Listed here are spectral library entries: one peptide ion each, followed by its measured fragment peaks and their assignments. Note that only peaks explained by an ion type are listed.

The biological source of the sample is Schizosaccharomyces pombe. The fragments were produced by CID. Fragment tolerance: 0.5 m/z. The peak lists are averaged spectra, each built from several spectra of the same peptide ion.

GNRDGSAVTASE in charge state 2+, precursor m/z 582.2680
<p m="217.10" h="11"/> (y2-H2O)
<p m="235.10" h="20"/> (y2)
<p m="306.20" h="8"/> (y3)
<p m="389.20" h="20"/> (y4-H2O)
<p m="407.30" h="23"/> (y4)
<p m="443.00" h="14"/> (b4)
<p m="499.90" h="42"/> (b11-H2O++ or b5)
<p m="506.30" h="21"/> (y5)
<p m="658.50" h="19"/> (b7)
<p m="757.40" h="100"/> (b8)
<p m="758.30" h="23"/> (b8 13C)
<p m="840.60" h="8"/> (b9-H2O)
<p m="858.50" h="27"/> (b9)
<p m="911.60" h="11"/> (b10-H2O)
<p m="929.60" h="53"/> (b10)
<p m="930.50" h="13"/> (b10 13C)
Chance of being right: 0.99

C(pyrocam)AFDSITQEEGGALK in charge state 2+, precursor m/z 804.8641
<p m="445.30" h="13"/> (y5)
<p m="477.30" h="7"/> (b4)
<p m="546.10" h="12"/> (b5-H2O)
<p m="564.20" h="10"/> (b5)
<p m="574.40" h="16"/> (y6)
<p m="624.40" h="5"/> (y12++)
<p m="659.10" h="48"/> (b6-H2O)
<p m="677.20" h="17"/> (b6)
<p m="697.70" h="6"/> (y13++)
<p m="703.40" h="32"/> (y7)
<p m="760.40" h="8"/> (b7-H2O)
<p m="778.20" h="30"/> (b7)
<p m="779.20" h="6"/> (b7 13C)
<p m="795.90" h="12"/> (precursor-H2O++)
<p m="831.40" h="18"/> (y8)
<p m="906.10" h="6"/> (b8)
<p m="932.50" h="100"/> (y9)
<p m="933.60" h="12"/> (y9 13C)
<p m="1035.30" h="16"/> (b9)
<p m="1045.70" h="7"/> (y10)
<p m="1132.60" h="7"/> (y11)
<p m="1164.30" h="9"/> (b10)
<p m="1349.30" h="24"/> (b13)
<p m="1462.50" h="27"/> (b14)
Chance of being right: 0.99

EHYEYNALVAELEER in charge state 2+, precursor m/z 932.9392
<p m="541.10" h="35"/> (b4-H2O)
<p m="546.20" h="29"/> (y4)
<p m="675.40" h="58"/> (y5)
<p m="746.40" h="100"/> (y6)
<p m="800.20" h="22"/> (y13++)
<p m="818.10" h="23"/> (b6-H2O)
<p m="819.40" h="32"/> (b6-NH3)
<p m="845.40" h="73"/> (y7)
<p m="889.20" h="49"/> (b7-H2O)
<p m="907.20" h="35"/> (b7)
<p m="958.30" h="43"/> (y8)
<p m="1020.40" h="45"/> (b8)
<p m="1029.20" h="24"/> (y9)
<p m="1101.30" h="97"/> (b9-H2O)
<p m="1102.30" h="37"/> (b9-H2O 13C)
<p m="1119.40" h="63"/> (b9)
<p m="1143.40" h="46"/> (y10)
<p m="1306.40" h="32"/> (y11)
<p m="1319.30" h="22"/> (b11)
<p m="1435.30" h="62"/> (y12)
<p m="1598.50" h="65"/> (y13)
Chance of being right: 0.99

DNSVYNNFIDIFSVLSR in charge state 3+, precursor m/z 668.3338
<p m="262.20" h="24"/> (y2)
<p m="375.20" h="34"/> (y3)
<p m="474.40" h="21"/> (y4)
<p m="561.30" h="35"/> (y5)
<p m="648.30" h="35"/> (b11++)
<p m="655.80" h="72"/> (y11++)
<p m="708.30" h="33"/> (y6)
<p m="721.80" h="18"/> (b12++)
<p m="765.70" h="16"/> (b13++)
<p m="794.40" h="26"/> (y13++)
<p m="805.80" h="65"/> (b14-H2O++)
<p m="814.90" h="25"/> (b14++)
<p m="871.50" h="100"/> (b15++)
<p m="915.00" h="56"/> (b16++)
<p m="936.50" h="18"/> (y8)
Chance of being right: 0.99

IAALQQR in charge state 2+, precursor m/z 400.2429
<p m="157.10" h="11"/> (a2 or y1-H2O)
<p m="167.10" h="6"/> (b2-H2O)
<p m="175.20" h="7"/> (y1)
<p m="185.10" h="18"/> (b2)
<p m="238.10" h="13"/> (b3-H2O)
<p m="256.10" h="12"/> (b3)
<p m="303.20" h="13"/> (y2)
<p m="341.20" h="16"/> (a4)
<p m="369.20" h="14"/> (b4)
<p m="370.30" h="2"/> (b4 13C)
<p m="391.50" h="35"/> (precursor-H2O++)
<p m="413.30" h="4"/> (y3-H2O)
<p m="431.20" h="48"/> (y3)
<p m="432.30" h="6"/> (y3 13C)
<p m="497.30" h="4"/> (b5)
<p m="544.30" h="39"/> (y4)
<p m="545.40" h="7"/> (y4 13C)
<p m="615.40" h="100"/> (y5)
<p m="616.40" h="20"/> (y5 13C)
<p m="625.30" h="3"/> (b6)
Chance of being right: 0.99